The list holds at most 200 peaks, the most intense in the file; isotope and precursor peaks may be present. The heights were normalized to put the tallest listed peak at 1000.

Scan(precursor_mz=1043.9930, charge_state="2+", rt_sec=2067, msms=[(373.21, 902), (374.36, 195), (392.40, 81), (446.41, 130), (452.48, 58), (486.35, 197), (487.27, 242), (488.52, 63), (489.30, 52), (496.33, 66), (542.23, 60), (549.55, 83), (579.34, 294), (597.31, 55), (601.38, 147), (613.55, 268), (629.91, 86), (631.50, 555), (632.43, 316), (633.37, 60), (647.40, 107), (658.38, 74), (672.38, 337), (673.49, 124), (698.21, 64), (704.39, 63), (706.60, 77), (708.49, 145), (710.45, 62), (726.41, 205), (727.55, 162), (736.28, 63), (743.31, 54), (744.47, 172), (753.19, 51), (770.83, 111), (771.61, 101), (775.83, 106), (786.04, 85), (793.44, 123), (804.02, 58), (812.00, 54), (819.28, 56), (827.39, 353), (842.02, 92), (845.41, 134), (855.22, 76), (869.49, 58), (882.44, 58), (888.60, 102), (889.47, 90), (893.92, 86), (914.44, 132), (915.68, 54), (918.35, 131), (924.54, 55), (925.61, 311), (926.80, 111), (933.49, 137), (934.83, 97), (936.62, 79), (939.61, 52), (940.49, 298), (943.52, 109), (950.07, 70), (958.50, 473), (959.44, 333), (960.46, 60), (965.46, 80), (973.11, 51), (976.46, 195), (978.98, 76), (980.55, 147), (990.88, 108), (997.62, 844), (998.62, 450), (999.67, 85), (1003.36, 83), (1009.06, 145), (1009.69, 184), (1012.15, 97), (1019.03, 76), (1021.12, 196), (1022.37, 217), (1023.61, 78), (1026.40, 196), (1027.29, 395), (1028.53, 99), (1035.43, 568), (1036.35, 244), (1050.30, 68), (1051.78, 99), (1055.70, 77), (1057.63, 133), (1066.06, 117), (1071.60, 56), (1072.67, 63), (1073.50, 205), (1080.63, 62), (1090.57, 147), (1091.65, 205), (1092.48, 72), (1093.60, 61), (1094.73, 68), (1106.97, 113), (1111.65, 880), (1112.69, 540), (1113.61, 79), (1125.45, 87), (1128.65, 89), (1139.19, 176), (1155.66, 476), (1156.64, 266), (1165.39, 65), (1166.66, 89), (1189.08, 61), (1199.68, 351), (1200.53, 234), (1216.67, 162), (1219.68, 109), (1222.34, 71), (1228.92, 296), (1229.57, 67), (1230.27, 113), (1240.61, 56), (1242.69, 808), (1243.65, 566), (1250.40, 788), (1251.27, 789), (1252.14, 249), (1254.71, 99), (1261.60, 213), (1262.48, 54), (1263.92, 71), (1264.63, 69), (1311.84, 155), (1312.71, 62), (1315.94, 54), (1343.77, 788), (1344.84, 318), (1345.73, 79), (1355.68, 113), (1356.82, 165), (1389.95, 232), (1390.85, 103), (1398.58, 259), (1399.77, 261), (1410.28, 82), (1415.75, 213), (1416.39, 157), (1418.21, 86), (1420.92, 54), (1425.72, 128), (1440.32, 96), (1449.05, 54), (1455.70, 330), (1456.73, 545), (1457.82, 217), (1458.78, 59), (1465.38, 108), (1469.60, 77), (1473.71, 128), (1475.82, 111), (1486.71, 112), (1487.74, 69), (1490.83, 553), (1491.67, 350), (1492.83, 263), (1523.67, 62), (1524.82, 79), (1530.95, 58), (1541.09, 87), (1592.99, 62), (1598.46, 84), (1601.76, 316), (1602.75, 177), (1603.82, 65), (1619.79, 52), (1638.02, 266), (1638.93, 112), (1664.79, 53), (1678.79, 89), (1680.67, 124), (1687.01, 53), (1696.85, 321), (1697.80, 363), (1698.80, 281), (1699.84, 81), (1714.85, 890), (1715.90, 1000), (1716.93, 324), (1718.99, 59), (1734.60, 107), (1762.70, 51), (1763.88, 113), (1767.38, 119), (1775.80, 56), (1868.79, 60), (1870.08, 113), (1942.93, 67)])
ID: GTYGAFFTMNPEVADIPEK, probability 99%
PTMs: none; Formula: C95H139N21O30S; Share of listed intensity explained: 41%; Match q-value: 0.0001; Measured neutral mass: 2085.971 Da; Residues the ladder does not order: G1-F6, P11-V13, P17-K19
Fragment assignments:
  373.21 y3
  374.36 y3 M+1
  486.35 y4
  579.34 b6-H2O
  597.31 b6
  601.38 y5
  672.38 y6 or y12(2+)
  726.41 b7-H2O
  744.47 b7
  827.39 b8-H2O
  845.41 b8
  882.44 y8-H2O
  958.50 b9-H2O
  959.44 b9-H2O M+1
  976.46 b9
  980.55 y9-NH3
  997.62 y9
  998.62 y9 M+1
  1035.43 prec-H2O(2+)
  1072.67 b10-H2O
  1073.50 b10-NH3
  1090.57 b10
  1111.65 y10
  1112.69 y10 M+1
  1242.69 y11
  1243.65 y11 M+1
  1343.77 y12
  1344.84 y12 M+1
  1415.75 b13
  1486.71 b14
  1487.74 b14 M+1
  1490.83 y13
  1491.67 y13 M+1
  1601.76 b15
  1602.75 b15 M+1
  1619.79 y14-H2O
  1696.85 b16-H2O
  1697.80 b16-H2O M+1
  1714.85 b16
  1715.90 b16 M+1

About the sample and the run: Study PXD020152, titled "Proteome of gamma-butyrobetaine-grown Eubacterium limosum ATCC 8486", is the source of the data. This sample is of Eubacterium limosum origin. Conditions of this sample: strain: ATCC 8486; genome: CP019962.1; material: cells; treatment: gamma-butyrobetaine as growth substrate; dose: 50 mM; medium: defined anaerobic low salt medium. Digestion of the proteins employed trypsin. The spectra were recorded on Orbitrap Fusion. Fragment masses are of low resolution, good to about 0.5 m/z.